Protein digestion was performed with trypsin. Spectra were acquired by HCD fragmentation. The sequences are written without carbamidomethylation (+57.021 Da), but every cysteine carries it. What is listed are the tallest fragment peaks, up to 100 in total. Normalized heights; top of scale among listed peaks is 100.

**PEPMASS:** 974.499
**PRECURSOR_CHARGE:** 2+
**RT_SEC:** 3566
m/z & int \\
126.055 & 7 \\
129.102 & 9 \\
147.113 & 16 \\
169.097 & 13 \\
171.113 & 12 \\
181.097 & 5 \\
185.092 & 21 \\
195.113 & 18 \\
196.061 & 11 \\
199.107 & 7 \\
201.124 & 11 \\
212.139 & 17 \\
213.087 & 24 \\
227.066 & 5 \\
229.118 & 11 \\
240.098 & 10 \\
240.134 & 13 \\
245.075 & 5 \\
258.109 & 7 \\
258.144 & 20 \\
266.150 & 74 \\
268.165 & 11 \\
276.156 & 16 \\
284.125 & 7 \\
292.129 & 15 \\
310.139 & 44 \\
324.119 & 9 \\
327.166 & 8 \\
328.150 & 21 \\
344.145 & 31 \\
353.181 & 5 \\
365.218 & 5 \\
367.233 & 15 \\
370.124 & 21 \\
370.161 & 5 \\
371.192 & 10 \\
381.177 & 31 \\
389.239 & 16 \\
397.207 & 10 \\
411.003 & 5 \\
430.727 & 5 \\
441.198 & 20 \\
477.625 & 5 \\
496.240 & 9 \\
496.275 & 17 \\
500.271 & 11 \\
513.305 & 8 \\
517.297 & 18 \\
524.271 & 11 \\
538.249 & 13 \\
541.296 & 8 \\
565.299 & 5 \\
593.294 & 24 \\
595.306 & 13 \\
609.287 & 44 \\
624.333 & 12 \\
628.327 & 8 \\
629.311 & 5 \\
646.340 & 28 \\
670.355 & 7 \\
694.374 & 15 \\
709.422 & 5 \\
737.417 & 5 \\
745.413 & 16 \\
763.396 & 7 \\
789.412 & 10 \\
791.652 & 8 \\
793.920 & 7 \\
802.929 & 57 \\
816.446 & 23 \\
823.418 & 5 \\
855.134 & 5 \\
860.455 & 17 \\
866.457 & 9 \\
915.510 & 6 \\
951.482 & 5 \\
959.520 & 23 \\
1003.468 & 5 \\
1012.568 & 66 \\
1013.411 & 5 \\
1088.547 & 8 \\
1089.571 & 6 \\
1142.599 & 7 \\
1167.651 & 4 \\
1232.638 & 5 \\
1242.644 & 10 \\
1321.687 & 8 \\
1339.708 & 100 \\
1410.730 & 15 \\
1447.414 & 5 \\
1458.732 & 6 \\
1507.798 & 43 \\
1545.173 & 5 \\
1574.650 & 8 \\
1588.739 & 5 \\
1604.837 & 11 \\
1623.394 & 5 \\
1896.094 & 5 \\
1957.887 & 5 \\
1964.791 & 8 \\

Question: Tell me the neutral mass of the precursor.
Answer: 1946.983 Da, obtained as 2 × (m/z − 1.00728).

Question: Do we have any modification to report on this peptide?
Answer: Negative.

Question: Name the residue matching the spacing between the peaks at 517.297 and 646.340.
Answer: The gap is 129.043, which matches glutamate (E), residue mass 129.043.

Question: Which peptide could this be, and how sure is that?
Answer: VEDPPAPTEPVAVEQLEK (secure)

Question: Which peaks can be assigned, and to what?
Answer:
m/z 147.113: y1
m/z 276.156: y2
m/z 389.239: y3
m/z 517.297: y4
m/z 646.340: y5
m/z 745.413: y6
m/z 816.446: y7
m/z 915.510: y8
m/z 1012.568: y9
m/z 1339.708: y12
m/z 670.355: y12(2+)
m/z 1507.798: y14
m/z 1604.837: y15
m/z 802.929: y15(2+)
m/z 229.118: b2
m/z 344.145: b3
m/z 441.198: b4
m/z 538.249: b5
m/z 609.287: b6
m/z 129.102: y1-H2O
m/z 258.144: y2-H2O
m/z 500.271: y4-NH3
m/z 628.327: y5-H2O
m/z 629.311: y5-NH3
m/z 1321.687: y12-H2O
m/z 793.920: y15-H2O(2+)
m/z 201.124: a2
m/z 169.097: int PA
m/z 171.113: int VA
m/z 181.097: int PT-H2O
m/z 185.092: int DP-CO
m/z 195.113: int PP
m/z 199.107: int PT
m/z 213.087: int DP
m/z 227.066: int ED-H2O
m/z 240.098: int EQ-H2O
m/z 245.075: int ED
m/z 258.109: int EQ
m/z 266.150: int PPA
m/z 268.165: int PVA
m/z 310.139: int DPP
m/z 328.150: int PTE
m/z 353.181: int EQL-H2O
m/z 367.233: int PVAV
m/z 371.192: int EQL
m/z 381.177: int DPPA
m/z 397.207: int EPVA
m/z 496.240: int PAPTE
m/z 496.275: int PVAVE
m/z 524.271: int PTEPV
m/z 593.294: int PPAPTE
m/z 595.306: int PTEPVA
m/z 624.333: int PVAVEQ

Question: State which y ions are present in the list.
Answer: y1, y2, y3, y4, y5, y6, y7, y8, y9, y12, y14 and y15.

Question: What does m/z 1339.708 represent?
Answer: It is y12 at m/z 1339.708: the last 12 residues (PTEPVAVEQLEK), charge 1+.